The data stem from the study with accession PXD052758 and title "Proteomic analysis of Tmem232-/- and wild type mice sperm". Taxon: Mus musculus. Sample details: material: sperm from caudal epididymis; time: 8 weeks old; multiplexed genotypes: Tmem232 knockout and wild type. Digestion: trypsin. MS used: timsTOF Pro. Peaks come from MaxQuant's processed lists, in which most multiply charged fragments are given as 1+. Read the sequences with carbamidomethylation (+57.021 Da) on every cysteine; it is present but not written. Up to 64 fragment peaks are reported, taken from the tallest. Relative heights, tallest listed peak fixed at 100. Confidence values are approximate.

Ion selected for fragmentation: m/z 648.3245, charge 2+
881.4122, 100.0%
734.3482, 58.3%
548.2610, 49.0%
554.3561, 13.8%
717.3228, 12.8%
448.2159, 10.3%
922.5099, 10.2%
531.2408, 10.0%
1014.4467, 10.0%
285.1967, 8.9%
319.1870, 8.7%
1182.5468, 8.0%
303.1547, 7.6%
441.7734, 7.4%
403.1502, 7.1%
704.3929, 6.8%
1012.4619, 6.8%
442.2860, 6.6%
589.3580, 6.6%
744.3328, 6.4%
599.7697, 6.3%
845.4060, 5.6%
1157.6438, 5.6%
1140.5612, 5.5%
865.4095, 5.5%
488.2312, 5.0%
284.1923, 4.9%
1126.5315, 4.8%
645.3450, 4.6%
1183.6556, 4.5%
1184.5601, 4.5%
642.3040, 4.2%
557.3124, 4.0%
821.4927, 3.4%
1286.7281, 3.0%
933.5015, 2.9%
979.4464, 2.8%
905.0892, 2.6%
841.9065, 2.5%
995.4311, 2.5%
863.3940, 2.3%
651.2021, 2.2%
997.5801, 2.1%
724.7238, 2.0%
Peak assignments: 548.26: y5; 734.35: y6 +W; 881.41: y7 +F; 1012.46: y8 +M; 1182.55: y10 +GL; 284.19: b3 +LGL; 531.24: y5-NH3; 717.32: y6-NH3; 863.39: y7-H2O; 995.43: y8-NH3
Call: LGLMFWTDQGK
ID confidence: secure, 99%
PTMs: none | Molecular formula: C60H90N14O16S | Theoretical neutral mass: 1294.6380 Da | Mass error: -2.7 ppm | Intensity explained: 57% | Cleavages seen: 5 of 10 | From protein: Low-density lipoprotein receptor-related protein 2 (Lrp2, A2ARV4) | Position in protein: 4198-4208 | Organism: Mus musculus | Measured neutral mass: 1294.634 Da